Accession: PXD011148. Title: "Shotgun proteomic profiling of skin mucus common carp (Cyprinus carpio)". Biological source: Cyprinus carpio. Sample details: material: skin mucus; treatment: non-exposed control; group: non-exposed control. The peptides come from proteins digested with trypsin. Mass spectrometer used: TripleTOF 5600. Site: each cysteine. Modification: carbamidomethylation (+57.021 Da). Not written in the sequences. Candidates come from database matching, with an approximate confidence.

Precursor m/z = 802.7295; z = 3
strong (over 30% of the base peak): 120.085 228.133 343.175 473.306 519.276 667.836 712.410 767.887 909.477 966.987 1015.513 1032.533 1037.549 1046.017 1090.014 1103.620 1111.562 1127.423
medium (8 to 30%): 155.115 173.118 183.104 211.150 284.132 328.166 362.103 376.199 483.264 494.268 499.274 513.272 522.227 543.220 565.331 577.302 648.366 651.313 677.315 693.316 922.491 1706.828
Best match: NLDMDAIVAEVRAQYEDIANR 0.90
Modifications: none | Formula: C101H164N30O36S | Precursor mass error: +0.9 ppm | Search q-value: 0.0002 | Residues whose order the peaks leave open: N1-L2, A6-V8, A9-E10, V11-R21
Identified fragments:
m/z 667.84: y11++
m/z 767.89: y13++
m/z 909.48: y16++
m/z 966.99: y17++
m/z 1032.53: y18++
m/z 1090.01: y19++
m/z 228.13: b2
m/z 343.18: y3-NH3
m/z 362.10: int DMD